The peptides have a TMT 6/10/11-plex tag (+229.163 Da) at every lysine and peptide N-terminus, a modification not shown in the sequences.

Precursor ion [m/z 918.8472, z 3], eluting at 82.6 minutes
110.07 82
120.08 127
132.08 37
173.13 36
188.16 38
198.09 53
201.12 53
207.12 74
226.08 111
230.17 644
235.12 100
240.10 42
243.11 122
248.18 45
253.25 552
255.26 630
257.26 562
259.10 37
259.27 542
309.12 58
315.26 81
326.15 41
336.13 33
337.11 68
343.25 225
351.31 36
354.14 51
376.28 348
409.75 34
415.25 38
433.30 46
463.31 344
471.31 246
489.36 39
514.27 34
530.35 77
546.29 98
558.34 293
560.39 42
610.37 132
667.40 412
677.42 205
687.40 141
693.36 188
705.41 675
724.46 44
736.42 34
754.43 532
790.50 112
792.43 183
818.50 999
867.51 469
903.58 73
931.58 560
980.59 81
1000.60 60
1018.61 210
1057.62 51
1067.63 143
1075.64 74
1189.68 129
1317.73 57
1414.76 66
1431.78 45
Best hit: IQSFLLSGNQNQQSILSGFSK
Assignment confidence: 0.50
Runners-up: LQSFLLSGNQNQQSILSGFSK, probability 0.50
Observed mass: 2753.520 Da
Fragment annotation for the first candidate: 120.08 [F immonium]; 173.13 [internal LS-CO]; 201.12 [internal LS]; 230.17 [cleaved tag]; 243.11 [internal NQ]; 259.10 [internal SGN]; 315.26 [a1]; 343.25 [b1]; 376.28 [y1]; 463.31 [y2]; 471.31 [b2]; 530.35 [a3]; 558.34 [b3]; 610.37 [y3]; 667.40 [y4]; 677.42 [a4]; 687.40 [b4-H2O]; 705.41 [b4]; 736.42 [y5-H2O]; 754.43 [y5]; 790.50 [a5]; 818.50 [b5]; 867.51 [y6]; 903.58 [a6]; 931.58 [b6]; 980.59 [y7]; 1000.60 [b7-H2O]; 1018.61 [b7]; 1057.62 [b8-H2O]; 1067.63 [y8]; 1075.64 [b8]; 1189.68 [b9]; 1317.73 [b10]; 1414.76 [b11-NH3]; 1431.78 [b11]

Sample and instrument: Sample: Lathyrus oleraceus subsp. oleraceus. Sample details: material: seed protein isolate. Protease used: trypsin. The mass spectrometer was Q Exactive.